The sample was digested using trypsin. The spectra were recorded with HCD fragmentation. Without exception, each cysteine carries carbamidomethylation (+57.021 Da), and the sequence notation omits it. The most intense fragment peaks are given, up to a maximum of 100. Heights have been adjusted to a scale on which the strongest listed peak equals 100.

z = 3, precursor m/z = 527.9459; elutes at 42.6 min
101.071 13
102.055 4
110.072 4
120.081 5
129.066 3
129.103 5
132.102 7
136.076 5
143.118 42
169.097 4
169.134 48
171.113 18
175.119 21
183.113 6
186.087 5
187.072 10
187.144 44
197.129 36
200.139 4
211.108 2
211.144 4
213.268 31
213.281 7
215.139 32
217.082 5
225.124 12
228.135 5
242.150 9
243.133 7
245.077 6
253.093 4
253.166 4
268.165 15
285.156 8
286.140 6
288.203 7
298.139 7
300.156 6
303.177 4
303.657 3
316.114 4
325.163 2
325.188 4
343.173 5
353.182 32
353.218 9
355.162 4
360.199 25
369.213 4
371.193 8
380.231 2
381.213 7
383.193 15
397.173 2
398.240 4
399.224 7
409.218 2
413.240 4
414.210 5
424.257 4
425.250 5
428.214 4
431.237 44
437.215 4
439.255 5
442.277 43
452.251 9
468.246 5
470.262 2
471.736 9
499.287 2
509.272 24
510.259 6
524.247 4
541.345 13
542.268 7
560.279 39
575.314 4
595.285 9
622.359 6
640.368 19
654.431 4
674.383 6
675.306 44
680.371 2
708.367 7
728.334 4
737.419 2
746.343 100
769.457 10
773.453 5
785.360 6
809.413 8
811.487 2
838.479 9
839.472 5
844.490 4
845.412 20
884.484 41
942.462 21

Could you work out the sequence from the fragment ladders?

With a charge of 3+, the precursor at m/z 527.9459 amounts to 1580.816 Da as a neutral molecule.

y ions: C-terminus first, starting mass water plus a proton (19.018):
y1 175.119: +156.101 = R
y2 303.177: +128.058 = Q
y3 360.199: +57.022 = G
y4 431.237: +71.038 = A
y5 560.279: +129.042 = E
y6 675.306: +115.027 = D
y7 746.343: +71.037 = A
y8 845.412: +99.069 = V
y9 942.462: +97.050 = P
MH+ - last y ion: 639.36 = an unresolved gap

Reading from the N-terminal end, the b series starts at a proton (1.007):
b2 243.133: +242.126 = a mass that would fit E + L/I, or K + N
b3 371.193: +128.060 = Q
b4 470.262: +99.069 = V
b6 640.368: +170.106 = a mass that would fit A + V, or G + L/I
b7 737.419: +97.051 = P

What the steps support is [242.126]QV[170.106]PVADEAGQR; they leave the rest open.

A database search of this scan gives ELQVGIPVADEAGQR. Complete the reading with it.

242.126: EL, 242.127 by calculation
170.106: GI, 170.106 by calculation
Calculated mass 1580.816 Da; observed 1580.816 Da.

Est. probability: 0.99
Fragment matches:
immonium Q: 101.071
a1: 102.055
AG internal: 129.066
GI-CO internal: 143.118
PV-CO internal: 169.134
GI internal: 171.113
y1: 175.119
GQ internal: 186.087
AD internal: 187.072
PV internal: 197.129
QV-CO internal: 200.139
IP internal: 211.144
a2: 215.139
DE-CO internal: 217.082
b2-H2O: 225.124
QV internal: 228.135
LQ internal: 242.150
b2: 243.133
DE internal: 245.077
GIP internal: 268.165
QVG internal: 285.156
VAD internal: 286.140
y2: 303.177
ADE internal: 316.114
y3-NH3: 343.173
b3-H2O: 353.182
y3: 360.199
b3: 371.193
PVAD internal: 383.193
LQVG internal: 398.240
y4-NH3: 414.210
y4: 431.237
b4-H2O: 452.251
b4: 470.262
y9^2: 471.736
b5-H2O: 509.272
b5-NH3: 510.259
y5-H2O: 542.268
y5: 560.279
b6-H2O: 622.359
b6: 640.368
y6: 675.306
y7-H2O: 728.334
b7: 737.419
y7: 746.343
y8: 845.412
y9: 942.462